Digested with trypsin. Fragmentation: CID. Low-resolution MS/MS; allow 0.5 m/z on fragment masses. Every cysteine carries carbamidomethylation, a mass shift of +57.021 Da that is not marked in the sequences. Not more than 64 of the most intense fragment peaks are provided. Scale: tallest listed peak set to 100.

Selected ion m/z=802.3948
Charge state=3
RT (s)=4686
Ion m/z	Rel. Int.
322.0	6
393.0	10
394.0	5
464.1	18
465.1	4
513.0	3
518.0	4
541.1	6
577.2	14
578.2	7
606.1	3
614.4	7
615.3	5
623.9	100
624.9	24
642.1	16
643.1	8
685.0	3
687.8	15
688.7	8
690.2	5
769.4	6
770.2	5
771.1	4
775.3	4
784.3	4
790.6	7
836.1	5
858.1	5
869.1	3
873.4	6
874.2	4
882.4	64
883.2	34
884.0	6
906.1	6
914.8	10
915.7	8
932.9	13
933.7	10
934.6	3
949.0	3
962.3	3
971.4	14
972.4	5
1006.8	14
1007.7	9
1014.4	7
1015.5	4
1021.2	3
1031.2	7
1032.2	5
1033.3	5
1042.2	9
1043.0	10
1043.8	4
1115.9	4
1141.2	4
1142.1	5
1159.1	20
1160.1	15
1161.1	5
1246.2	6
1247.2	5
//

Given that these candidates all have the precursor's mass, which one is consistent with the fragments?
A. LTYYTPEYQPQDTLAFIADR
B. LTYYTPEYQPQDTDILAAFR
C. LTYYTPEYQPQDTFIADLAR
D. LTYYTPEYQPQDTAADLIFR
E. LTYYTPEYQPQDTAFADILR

Option B, LTYYTPEYQPQDTDILAAFR. b and y ions matched: 13 for A, 18 for B, 13 for C, 14 for D and 13 for E.

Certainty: 99%
Fragment annotation:
y2	322.0
y3	393.0
y4	464.1
y4 iso1	465.1
a4	513.0
b4	541.1
y5	577.2
y5 iso1	578.2
y11++	623.9
b5	642.1
b5 iso1	643.1
y12++	687.8
y6	690.2
y13++	769.4
y15++	882.4
b15++	914.8
y16++	932.9
b16-H2O++	962.3
b16++	971.4
b17++	1006.8
y17++	1014.4
b18-H2O++	1033.3
b18++	1042.2
b19++	1115.9